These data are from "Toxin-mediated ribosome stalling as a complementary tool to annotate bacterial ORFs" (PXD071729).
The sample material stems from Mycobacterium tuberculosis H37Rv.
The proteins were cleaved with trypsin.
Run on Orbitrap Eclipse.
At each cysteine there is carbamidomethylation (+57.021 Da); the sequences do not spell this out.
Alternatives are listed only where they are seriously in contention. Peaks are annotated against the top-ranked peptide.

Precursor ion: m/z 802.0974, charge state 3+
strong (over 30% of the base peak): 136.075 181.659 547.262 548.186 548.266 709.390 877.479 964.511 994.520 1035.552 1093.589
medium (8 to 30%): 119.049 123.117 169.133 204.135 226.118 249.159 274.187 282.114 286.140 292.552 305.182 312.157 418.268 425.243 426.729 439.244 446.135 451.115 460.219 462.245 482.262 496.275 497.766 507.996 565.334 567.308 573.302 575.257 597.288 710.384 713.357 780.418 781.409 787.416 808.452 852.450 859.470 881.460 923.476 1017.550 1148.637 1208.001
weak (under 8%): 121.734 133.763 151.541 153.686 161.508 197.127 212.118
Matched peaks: imm. Y 136.075 | internal PV-CO 169.133 | internal PV 197.127 | y2 204.135 | internal PAG 226.118 | b3 286.140 | y3 305.182 | internal DPV 312.157 | y4 418.268 | internal PVDI 425.243 | y9^2+ 439.244 | internal PAGSF 460.219 | b5 482.262 | internal PVDIA 496.275 | y5 565.334 | internal PAGSFL 573.302 | b6 597.288 | y7 709.390 | y8 780.418 | b8 781.409 | b9 852.450 | y9-H2O 859.470 | y9 877.479 | b10 923.476 | y10 964.511 | b11 994.520 | y11-H2O 1017.550 | y11 1035.552 | b12 1093.589 | y12 1148.637
Likeliest peptide: LGDPVDIAAAAVYLASPAGSFLTGK, 99%
Mods: none
Calculated monoisotopic mass: 2403.2686 Da
Error: +0.7 ppm
Backbone bonds with an ion: 18 of 24
Protein's organism: Mycobacterium tuberculosis
Precursor neutral mass: 2403.270 Da
Residues the ladder does not order: L1-D3, P4-V5, I7-A8, G19-S20, G24-K25